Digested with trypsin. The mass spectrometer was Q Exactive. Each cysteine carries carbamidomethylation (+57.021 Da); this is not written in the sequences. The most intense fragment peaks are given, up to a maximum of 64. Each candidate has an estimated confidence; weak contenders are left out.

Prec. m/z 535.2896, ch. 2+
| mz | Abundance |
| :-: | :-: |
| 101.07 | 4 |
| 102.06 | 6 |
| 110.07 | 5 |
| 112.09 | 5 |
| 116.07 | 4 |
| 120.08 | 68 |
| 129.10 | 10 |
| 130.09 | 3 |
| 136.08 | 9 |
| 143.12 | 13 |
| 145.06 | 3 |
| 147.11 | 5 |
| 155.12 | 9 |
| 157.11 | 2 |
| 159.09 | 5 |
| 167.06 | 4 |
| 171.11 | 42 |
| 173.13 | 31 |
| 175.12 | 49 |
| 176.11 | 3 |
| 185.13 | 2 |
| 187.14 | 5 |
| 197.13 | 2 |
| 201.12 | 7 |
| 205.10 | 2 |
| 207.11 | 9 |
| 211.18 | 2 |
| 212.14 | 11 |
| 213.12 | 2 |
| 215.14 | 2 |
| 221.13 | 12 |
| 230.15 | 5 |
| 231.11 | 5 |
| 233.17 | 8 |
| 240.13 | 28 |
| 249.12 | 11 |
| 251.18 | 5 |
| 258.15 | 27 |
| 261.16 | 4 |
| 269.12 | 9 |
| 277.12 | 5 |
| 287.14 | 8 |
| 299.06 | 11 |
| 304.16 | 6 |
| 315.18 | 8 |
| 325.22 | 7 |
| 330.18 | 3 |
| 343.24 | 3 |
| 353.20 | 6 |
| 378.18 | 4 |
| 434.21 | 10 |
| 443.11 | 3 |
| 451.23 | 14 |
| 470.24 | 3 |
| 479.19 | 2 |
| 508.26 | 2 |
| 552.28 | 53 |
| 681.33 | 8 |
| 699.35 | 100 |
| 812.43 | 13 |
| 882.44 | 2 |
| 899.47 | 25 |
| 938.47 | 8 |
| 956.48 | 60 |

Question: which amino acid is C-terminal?
Arginine, R.

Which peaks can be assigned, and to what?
{"175.12": "y1 +R", "304.16": "y2 +E", "451.23": "y3 +F", "552.28": "y4 +T", "699.35": "y5 +F", "812.43": "y6 +L", "899.47": "y7 +S", "956.48": "y8 +G", "171.11": "b2 +LG", "258.15": "b3 +S", "157.11": "y1-H2O", "287.14": "y2-NH3", "434.21": "y3-NH3", "681.33": "y5-H2O", "882.44": "y7-NH3", "938.47": "y8-H2O", "240.13": "b3-H2O", "143.12": "a2", "230.15": "a3", "145.06": "internal GS", "173.13": "internal SL-CO", "201.12": "internal SL", "221.13": "internal FT-CO", "231.11": "internal FT-H2O", "233.17": "internal LF-CO", "249.12": "internal FT", "261.16": "internal LF", "277.12": "internal FE", "102.06": "immonium E", "112.09": "immonium R-NH3", "120.08": "immonium F"}

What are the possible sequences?
LGSLFTFER - 0.99

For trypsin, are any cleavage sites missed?
None were missed.